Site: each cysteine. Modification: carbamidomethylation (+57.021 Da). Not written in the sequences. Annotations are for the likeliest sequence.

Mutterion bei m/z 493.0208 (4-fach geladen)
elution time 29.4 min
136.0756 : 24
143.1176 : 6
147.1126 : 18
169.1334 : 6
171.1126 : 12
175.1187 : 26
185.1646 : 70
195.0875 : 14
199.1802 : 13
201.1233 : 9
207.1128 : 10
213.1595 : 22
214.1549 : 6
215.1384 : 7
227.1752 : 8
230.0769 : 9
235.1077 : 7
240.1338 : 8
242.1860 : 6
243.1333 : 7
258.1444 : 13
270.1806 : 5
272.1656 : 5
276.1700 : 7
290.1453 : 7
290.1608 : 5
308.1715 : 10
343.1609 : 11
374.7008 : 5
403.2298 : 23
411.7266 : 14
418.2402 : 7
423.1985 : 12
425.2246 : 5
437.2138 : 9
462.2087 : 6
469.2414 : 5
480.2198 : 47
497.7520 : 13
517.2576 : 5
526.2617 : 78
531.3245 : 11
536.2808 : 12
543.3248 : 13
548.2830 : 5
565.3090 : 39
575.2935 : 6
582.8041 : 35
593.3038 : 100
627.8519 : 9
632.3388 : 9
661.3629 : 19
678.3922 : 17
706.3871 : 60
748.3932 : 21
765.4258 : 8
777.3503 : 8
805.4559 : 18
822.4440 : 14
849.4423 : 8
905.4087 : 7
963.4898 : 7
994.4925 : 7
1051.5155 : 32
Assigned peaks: 143.12 = int(GI-CO), 147.11 = y1+, 171.11 = int(GI), 185.16 = int(IV-CO), 195.09 = b2+, 199.18 = int(II-CO), 207.11 = int(SF-CO), 213.16 = int(IV), 227.18 = int(II), 230.08 = int(GGD), 235.11 = int(SF), 258.14 = y2-NH3+, 270.18 = int(VIG), 276.17 = int(FK), 290.16 = b3-H2O+, 308.17 = b3+, 343.16 = int(GIDG), 374.70 = y7-NH3++, 403.23 = y4+, 411.73 = y8++, 423.20 = b4+, 462.21 = b5-H2O+, 469.24 = y9++, 480.22 = b5+, 497.75 = y10++, 517.26 = y11-H2O++, 526.26 = y11++, 531.32 = y5+, 565.31 = b12-H2O++, 575.29 = b6-H2O+, 582.80 = y12++, 593.30 = b6+, 632.34 = y13++, 661.36 = y6-NH3+, 678.39 = y6+, 706.39 = b7+, 748.39 = y7-NH3+, 765.43 = y7+, 805.46 = b8+, 822.44 = y8+, 994.49 = y10+, 1051.52 = y11+
First choice: HGIDGIIVIGGDGSFKGAQK (99%)
PTMs: none
Calculated mass: 1968.0429 Da
Error: +5.7 ppm
Explained intensity: 81%
Backbone bonds with an ion: 16 of 19
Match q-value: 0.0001
Measured neutral mass: 1968.054 Da

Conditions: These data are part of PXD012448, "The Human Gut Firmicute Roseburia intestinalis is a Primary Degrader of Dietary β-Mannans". The material is from Roseburia intestinalis L1-82. Experimental condition: strain: L1-82; genome: PRJNA30005; medium: YCFA with 0.5% glucose; time: mid-exponential phase. Digestion protease: trypsin. The instrument was Q Exactive, and the fragmentation method was HCD.